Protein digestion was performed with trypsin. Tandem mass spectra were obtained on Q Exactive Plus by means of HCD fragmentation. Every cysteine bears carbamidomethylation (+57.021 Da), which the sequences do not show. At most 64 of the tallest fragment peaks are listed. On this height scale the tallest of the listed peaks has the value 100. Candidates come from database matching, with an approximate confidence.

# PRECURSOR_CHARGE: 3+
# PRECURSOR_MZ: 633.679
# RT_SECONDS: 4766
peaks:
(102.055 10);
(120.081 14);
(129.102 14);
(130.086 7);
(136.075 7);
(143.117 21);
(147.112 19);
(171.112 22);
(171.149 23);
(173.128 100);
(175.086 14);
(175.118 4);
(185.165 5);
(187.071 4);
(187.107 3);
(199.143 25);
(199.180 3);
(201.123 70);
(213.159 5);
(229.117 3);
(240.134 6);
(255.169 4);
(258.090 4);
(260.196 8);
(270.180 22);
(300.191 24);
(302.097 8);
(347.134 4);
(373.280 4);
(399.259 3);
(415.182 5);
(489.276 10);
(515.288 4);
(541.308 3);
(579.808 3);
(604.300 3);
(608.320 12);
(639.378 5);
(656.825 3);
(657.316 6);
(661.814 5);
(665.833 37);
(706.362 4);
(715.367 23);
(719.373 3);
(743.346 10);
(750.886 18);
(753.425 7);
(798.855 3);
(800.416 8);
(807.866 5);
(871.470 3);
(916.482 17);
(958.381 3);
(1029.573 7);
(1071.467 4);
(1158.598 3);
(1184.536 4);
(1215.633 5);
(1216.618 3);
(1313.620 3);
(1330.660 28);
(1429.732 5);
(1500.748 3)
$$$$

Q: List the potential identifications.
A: SIVVAVN(deam)GEIYNHEILK, near certain

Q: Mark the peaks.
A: 147.112 y1 | 260.196 y2 | 373.280 y3 | 639.378 y5 | 753.425 y6 | 916.482 y7 | 1029.573 y8 | 515.288 y8++ | 579.808 y9++ | 1215.633 y10 | 608.320 y10++ | 1330.660 y11 | 665.833 y11++ | 1429.732 y12 | 715.367 y12++ | 750.886 y13++ | 800.416 y14++ | 201.123 b2 | 300.191 b3 | 399.259 b4 | 129.102 y1-H2O | 130.086 y1-NH3 | 656.825 y11-H2O++ | 657.316 y11-NH3++ | 706.362 y12-H2O++ | 173.128 a2 | 143.117 VA-CO internal | 171.112 VA internal | 171.149 VV-CO internal | 185.165 IV-CO internal | 187.071 GE internal | 199.143 VV internal | 213.159 IV internal | 270.180 VVA internal | 302.097 N(deam)GE internal | 415.182 N(deam)GEI internal | 102.055 immonium E | 136.075 immonium Y

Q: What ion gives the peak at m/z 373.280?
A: Ion y3 is the peak at m/z 373.280: the last 3 residues (ILK), charge 1+.

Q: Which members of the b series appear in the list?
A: b2, b3 and b4.